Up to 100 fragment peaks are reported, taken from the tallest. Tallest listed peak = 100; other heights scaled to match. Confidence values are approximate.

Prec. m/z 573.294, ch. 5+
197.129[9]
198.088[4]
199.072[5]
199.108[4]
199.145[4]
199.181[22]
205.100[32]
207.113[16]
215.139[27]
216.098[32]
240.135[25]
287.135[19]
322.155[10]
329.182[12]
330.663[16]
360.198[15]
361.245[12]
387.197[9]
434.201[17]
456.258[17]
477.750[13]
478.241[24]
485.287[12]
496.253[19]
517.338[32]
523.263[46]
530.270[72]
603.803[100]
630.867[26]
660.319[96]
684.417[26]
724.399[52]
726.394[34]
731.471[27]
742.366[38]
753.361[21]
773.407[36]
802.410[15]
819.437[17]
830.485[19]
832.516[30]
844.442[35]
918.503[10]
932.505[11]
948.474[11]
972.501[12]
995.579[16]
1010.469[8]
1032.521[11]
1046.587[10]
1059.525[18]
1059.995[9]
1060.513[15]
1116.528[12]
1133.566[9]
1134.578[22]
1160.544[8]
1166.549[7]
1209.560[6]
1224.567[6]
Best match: EKQQELVQKEESTVFSQAIHYANR (high, 90%)
Bonds covered: 9 of 23
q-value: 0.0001
From protein: Myotubularin-related protein 5 (Sbf1, Q6ZPE2)
Location: 740-763
Organism: Mus musculus
Observed mass: 2861.434 Da
Interpreted peaks: 360.198 = y3, 523.263 = y4, 660.319 = y5, 330.663 = y5 2+, 773.407 = y6, 844.442 = y7, 972.501 = y8, 1059.525 = y9, 530.270 = y9 2+, 603.803 = y10 2+, 322.155 = b5 2+, 478.241 = y8-NH3 2+, 240.135 = b2-H2O, 496.253 = b4-H2O, 198.088 = SQ-H2O internal, 216.098 = SQ internal, 287.135 = SQA internal, 434.201 = FSQA internal

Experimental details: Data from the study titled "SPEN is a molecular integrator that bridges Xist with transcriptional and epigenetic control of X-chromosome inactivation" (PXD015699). This one is from Mus musculus. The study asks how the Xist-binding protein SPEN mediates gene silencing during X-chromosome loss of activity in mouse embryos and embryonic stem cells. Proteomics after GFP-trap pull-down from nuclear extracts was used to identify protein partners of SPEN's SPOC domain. Protease for the digest: trypsin. Which instrument and fragmentation? Q Exactive HF-X and HCD.